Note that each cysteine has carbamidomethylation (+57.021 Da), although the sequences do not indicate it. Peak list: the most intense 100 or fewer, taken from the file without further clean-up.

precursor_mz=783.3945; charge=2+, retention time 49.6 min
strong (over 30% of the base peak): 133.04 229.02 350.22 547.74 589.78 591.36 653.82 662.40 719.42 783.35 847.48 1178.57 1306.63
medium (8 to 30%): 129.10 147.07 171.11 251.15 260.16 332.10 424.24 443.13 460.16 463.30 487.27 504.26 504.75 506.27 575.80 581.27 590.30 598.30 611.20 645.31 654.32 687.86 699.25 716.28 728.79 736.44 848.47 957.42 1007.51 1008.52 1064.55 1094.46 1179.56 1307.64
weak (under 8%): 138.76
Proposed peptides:
#1 IVHIQAGQCGNQIGA	toss-up, 50%
#2 IVHLQAGQCGNQIGA	toss-up, 50%
These differ only by I and L, which have the same mass.
Measured neutral mass: 1564.774 Da
Interpreted peaks, assuming the first:
147.07,y2
260.16,y3
350.22,b3
463.30,b4
591.36,b5
662.40,b6
719.42,b7
847.48,b8
424.24,b8++
1007.51,b9
504.26,b9++
1064.55,b10
1178.57,b11
589.78,b11++
1306.63,b12
653.82,b12++
581.27,b11-NH3++
645.31,b12-NH3++
171.11,int. IG
251.15,int. HI
332.10,int. CGN
460.16,int. QCGN
133.04,immonium C(cam)
654.32,b12++ iso1
848.47,b8 iso1
1008.52,b9 iso1
1307.64,b12 iso1

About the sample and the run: Species of origin: Homo sapiens. Digestion enzyme: Lys-N. Instrument used: Orbitrap Eclipse. Fragmentation used: HCD.